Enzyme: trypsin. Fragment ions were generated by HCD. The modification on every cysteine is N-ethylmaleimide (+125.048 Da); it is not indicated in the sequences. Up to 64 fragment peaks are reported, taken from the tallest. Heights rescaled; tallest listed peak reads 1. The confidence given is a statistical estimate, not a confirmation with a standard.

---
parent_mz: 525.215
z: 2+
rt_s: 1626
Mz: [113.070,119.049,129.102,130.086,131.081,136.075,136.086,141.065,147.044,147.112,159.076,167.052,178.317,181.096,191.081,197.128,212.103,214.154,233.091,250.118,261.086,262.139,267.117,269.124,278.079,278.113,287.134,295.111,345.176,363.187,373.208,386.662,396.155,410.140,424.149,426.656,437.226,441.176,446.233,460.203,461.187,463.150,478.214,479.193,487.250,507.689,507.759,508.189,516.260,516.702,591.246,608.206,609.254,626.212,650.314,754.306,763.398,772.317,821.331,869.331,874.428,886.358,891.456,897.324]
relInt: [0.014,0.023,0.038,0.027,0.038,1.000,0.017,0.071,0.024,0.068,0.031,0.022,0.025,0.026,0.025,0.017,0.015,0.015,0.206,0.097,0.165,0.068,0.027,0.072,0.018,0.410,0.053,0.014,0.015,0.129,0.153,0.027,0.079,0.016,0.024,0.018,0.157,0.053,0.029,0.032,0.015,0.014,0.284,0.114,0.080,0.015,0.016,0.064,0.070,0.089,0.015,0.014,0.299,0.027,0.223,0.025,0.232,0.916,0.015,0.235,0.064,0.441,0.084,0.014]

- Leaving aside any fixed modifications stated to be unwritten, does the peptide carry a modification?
  No modification to report.

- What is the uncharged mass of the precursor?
  Subtract 1.00728 from the m/z and multiply the result by 2: 1048.415 Da.

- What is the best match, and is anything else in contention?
  1. YNYMDTDK (secure)

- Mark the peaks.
  imm(Y) 136.08 | y6 772.32 | y7 886.36 | b2 278.11 | y5 609.25 | y4 478.21 | y7-NH3 869.33 | b2-NH3 261.09 | y3 363.19 | a2 250.12 | precursor-NH3++ 516.70 | y1 147.11 | y2 262.14 | b3 441.18 | y1-H2O 129.10 | y4-H2O 460.20 | y6++ 386.66 | int. YM-CO 267.12 | y1-NH3 130.09 | y6-H2O 754.31 | b3-NH3 424.15 | int. YMD 410.14 | y4-NH3 461.19 | y5-H2O 591.25 | y3-H2O 345.18 | int. YM 295.11 | int. MDTD 463.15
Probable co-eluting peptide: GTQIYNPEK [z=2] - b2 159.08 | b3 287.13 | y3 373.21 | y4 487.25 | y5 650.31 | y6 763.40 | y7 891.46